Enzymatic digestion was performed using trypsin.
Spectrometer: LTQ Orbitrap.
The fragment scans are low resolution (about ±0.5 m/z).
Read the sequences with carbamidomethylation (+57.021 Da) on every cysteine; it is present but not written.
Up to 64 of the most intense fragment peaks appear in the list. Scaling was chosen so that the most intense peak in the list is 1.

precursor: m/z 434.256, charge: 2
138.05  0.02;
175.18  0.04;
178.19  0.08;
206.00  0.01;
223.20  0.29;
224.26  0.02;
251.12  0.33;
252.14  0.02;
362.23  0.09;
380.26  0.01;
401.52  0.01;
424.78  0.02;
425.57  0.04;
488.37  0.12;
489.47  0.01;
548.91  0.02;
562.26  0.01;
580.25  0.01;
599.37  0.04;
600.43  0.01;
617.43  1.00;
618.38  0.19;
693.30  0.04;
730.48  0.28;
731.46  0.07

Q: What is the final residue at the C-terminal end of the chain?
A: The residue is arginine (R).

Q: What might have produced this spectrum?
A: HIESIIR
Conf.: 0.99
Also possible: none

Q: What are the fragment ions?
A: 175.18 -> y1 | 223.20 -> a2 | 251.12 -> b2 | 362.23 -> b3-H2O | 380.26 -> b3 | 488.37 -> y4 | 489.47 -> y4 isotope | 599.37 -> y5-H2O | 617.43 -> y5 | 618.38 -> y5 isotope | 693.30 -> b6 | 730.48 -> y6 | 731.46 -> y6 isotope